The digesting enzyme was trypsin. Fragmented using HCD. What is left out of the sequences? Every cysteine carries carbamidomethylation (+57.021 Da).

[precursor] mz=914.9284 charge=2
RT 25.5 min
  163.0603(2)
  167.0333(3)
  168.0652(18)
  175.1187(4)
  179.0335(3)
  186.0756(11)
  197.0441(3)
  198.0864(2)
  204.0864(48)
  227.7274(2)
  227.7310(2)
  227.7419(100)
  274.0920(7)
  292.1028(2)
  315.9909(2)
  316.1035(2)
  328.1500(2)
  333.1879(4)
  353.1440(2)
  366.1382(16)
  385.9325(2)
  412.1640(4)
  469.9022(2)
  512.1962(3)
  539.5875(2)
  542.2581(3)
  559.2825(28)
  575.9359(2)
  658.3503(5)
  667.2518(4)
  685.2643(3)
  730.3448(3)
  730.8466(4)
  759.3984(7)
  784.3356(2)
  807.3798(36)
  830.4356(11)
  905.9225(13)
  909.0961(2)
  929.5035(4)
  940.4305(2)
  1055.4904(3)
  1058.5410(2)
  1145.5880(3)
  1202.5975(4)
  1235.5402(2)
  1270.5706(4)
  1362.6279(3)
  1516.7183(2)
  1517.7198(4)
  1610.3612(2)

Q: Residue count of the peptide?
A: Residues: 18.

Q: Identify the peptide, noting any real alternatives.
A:
* QSPGPCGSEVATVPETGR (99%)

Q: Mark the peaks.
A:
m/z 175.1187: y1
m/z 333.1879: y3
m/z 559.2825: y5
m/z 658.3503: y6
m/z 759.3984: y7
m/z 830.4356: y8
m/z 929.5035: y9
m/z 1058.5410: y10
m/z 1145.5880: y11
m/z 1202.5975: y12
m/z 1362.6279: y13
m/z 730.3448: y14++
m/z 807.3798: y16++
m/z 1270.5706: b13
m/z 542.2581: y5-NH3
m/z 198.0864: b2-H2O
m/z 353.1440: b4-NH3
m/z 667.2518: b7-NH3
m/z 905.9225: prec-H2O++
m/z 328.1500: internal PET
m/z 412.1640: internal PGPC
m/z 730.8466: y14++ isotope